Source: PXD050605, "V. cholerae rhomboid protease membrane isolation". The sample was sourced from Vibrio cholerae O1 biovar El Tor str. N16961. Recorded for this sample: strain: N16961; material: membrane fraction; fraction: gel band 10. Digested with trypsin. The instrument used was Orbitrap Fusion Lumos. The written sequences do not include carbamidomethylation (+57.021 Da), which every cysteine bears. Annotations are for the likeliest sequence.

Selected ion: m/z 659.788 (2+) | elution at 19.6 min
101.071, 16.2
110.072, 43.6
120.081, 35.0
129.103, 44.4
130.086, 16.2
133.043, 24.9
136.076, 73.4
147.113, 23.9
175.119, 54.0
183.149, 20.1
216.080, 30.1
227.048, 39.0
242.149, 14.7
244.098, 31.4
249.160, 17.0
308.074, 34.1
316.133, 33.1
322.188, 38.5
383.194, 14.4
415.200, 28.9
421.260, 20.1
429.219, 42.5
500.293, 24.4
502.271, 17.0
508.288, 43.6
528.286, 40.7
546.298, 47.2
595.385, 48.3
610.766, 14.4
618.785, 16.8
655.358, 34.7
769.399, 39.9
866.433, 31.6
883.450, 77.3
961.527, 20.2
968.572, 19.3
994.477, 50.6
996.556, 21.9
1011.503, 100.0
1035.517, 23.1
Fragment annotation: Imm-Q 101.071, Imm-F 120.081, a1 133.043, y1 175.119, b2 308.074, y2 322.188, y3 421.260, y4 508.288, y5 655.358, y6 769.399, y7 883.450, y8-NH3 994.477, y8 1011.503
Proposed sequence: CM(ox)QNNFSVFR
Confidence: secure
Also possible: nothing close
Monoisotopic mass: 1317.5594 Da
Matched intensity: 42%
From protein: Succinate dehydrogenase flavoprotein subunit (VC_2089, Q9KQB1)
Position in protein: 466-475
Protein's organism: Vibrio cholerae
Measured neutral mass: 1317.561 Da
Order taken from the database: C1-M2